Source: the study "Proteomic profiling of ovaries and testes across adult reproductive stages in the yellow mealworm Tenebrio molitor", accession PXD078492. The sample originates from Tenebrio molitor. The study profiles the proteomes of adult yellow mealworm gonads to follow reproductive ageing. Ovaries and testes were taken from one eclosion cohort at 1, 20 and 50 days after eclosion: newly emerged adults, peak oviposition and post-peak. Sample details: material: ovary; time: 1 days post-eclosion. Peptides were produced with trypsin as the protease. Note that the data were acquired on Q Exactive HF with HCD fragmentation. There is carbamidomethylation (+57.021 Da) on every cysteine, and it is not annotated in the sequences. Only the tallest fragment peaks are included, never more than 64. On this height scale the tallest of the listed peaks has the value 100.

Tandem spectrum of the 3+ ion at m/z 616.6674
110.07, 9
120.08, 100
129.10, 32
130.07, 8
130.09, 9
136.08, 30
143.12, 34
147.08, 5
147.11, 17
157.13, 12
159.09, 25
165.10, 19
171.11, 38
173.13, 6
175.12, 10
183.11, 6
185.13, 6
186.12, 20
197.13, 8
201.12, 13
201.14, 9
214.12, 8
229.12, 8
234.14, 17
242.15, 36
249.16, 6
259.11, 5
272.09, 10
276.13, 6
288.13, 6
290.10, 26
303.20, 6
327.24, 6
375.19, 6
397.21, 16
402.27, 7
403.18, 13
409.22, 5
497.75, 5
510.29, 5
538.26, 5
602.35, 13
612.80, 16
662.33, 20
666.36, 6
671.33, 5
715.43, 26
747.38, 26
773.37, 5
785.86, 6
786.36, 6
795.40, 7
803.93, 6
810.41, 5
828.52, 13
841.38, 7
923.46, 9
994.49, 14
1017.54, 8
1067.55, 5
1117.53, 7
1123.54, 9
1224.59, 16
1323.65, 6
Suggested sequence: GLAIGIVTEAQEKEFSR
Probability: 99%
Molecular formula: C81H134N22O27
Error: +0.8 ppm
Matched intensity: 48%
Backbone bonds with an ion: 13 of 16
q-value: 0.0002
Neutral mass: 1846.980 Da
Fragment matches:
* 175.12 = y1
* 409.22 = y3
* 538.26 = y4
* 666.36 = y5
* 795.40 = y6
* 923.46 = y7
* 994.49 = y8
* 497.75 = y8^2
* 1123.54 = y9
* 1224.59 = y10
* 612.80 = y10^2
* 1323.65 = y11
* 662.33 = y11^2
* 747.38 = y13^2
* 803.93 = y14^2
* 171.11 = b2
* 242.15 = b3
* 143.12 = a2
* 157.13 = internal LA-CO
* 173.13 = internal VT-CO
* 183.11 = internal VT-H2O
* 185.13 = internal LA
* 201.12 = internal VT
* 120.08 = imm. F
Looks chimeric with: FQDDSWEKNWIYSK (3+), giving y1 147.11, y2 234.14, b2 276.13, y3 397.21, y4 510.29, y6 810.41, y8 1067.55